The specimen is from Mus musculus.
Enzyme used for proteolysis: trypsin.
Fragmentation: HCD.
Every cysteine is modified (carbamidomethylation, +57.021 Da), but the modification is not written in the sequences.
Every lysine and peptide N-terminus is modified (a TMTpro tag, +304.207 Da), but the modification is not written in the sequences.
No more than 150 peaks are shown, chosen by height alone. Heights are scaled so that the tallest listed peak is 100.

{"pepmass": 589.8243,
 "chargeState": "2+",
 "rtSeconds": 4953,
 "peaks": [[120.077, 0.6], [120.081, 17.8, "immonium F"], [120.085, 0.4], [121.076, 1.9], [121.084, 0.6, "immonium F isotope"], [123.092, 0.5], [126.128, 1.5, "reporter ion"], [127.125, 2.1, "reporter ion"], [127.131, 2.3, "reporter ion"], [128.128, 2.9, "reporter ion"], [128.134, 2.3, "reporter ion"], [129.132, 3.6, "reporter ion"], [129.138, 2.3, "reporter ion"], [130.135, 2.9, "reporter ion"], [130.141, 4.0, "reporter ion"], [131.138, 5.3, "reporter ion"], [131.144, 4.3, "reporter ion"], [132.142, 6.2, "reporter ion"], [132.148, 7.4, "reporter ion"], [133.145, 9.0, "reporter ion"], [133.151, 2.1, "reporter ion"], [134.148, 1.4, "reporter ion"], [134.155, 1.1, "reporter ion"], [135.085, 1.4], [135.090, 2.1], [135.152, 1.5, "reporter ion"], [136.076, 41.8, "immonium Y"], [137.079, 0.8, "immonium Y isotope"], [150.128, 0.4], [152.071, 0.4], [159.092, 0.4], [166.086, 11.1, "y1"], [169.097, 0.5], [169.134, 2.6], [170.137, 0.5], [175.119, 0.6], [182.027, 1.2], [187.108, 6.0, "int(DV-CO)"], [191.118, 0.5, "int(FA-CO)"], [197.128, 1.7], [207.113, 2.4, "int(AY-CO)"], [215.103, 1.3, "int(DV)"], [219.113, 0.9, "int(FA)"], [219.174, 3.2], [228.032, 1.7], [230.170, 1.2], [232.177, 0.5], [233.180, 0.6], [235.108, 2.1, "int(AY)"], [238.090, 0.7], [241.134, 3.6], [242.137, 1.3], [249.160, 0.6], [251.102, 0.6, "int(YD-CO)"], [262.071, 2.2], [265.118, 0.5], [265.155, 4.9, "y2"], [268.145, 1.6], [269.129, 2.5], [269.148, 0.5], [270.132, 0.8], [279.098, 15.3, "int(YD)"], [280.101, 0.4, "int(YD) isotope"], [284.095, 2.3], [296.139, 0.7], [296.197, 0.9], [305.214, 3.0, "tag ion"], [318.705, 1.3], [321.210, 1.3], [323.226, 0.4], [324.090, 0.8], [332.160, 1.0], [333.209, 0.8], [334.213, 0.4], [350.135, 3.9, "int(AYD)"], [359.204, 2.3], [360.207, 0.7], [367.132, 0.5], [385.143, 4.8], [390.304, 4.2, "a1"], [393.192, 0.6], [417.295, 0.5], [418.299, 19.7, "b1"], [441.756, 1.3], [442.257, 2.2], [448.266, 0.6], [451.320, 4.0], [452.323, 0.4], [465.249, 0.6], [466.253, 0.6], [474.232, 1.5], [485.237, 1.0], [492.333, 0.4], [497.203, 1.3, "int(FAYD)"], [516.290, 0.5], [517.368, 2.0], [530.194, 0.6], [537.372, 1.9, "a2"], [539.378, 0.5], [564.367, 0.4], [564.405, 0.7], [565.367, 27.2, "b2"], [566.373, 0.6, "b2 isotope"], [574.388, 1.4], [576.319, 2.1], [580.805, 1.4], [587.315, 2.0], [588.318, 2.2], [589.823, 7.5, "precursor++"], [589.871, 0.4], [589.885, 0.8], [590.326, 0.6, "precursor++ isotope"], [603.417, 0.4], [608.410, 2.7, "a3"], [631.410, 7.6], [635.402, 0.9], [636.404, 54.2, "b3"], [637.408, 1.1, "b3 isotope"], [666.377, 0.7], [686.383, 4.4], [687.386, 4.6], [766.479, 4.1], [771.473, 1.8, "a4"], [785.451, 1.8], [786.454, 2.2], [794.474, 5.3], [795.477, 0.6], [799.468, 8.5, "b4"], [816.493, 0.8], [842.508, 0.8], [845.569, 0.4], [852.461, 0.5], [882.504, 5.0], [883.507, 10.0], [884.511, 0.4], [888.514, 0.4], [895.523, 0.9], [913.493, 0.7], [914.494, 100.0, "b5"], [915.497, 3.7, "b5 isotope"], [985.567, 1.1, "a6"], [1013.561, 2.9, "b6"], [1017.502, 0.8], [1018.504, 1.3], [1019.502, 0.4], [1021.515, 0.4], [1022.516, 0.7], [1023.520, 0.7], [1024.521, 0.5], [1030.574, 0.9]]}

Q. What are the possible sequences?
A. LFAYDVF 0.98

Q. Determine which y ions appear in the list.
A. y1 and y2.

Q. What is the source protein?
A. Tubulin--tyrosine ligase-like protein 12 (Ttll12, Q3UDE2), residues 480 to 486.

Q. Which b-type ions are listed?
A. b1, b2, b3, b4, b5 and b6.

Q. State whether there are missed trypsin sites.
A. It has none.